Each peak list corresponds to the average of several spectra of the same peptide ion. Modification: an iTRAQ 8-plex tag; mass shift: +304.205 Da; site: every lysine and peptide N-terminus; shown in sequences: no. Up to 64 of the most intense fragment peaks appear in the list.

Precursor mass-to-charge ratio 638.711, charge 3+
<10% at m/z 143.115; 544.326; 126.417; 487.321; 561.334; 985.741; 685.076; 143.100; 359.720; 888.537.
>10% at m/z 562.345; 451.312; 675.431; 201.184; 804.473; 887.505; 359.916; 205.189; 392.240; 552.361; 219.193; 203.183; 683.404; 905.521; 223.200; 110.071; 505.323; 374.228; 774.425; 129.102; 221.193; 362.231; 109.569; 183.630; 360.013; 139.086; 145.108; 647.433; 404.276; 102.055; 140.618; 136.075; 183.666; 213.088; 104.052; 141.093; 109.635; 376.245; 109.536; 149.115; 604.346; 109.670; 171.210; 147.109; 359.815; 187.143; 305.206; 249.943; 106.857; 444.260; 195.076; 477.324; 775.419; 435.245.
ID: SIGLETLGGVMTK
Confidence in the match: tentative, 50%
Other contenders: SLGLETLGGVMTK (tentative, 50%)
I/L variants: identical fragment masses.
Fragment annotation under the best match: 562.345 -> b3, 451.312 -> y1, 675.431 -> b4, 804.473 -> b5, 887.505 -> b6-H2O, 392.240 -> b1, 552.361 -> y2, 683.404 -> y3, 905.521 -> b6, 505.323 -> b2, 647.433 -> a4, 102.055 -> Imm-E, 104.052 -> Imm-M, 305.206 -> tag ion, 477.324 -> a2, 544.326 -> b3-H2O, 487.321 -> b2-H2O

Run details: Organism of origin: Arabidopsis thaliana. Acquired with HCD fragmentation.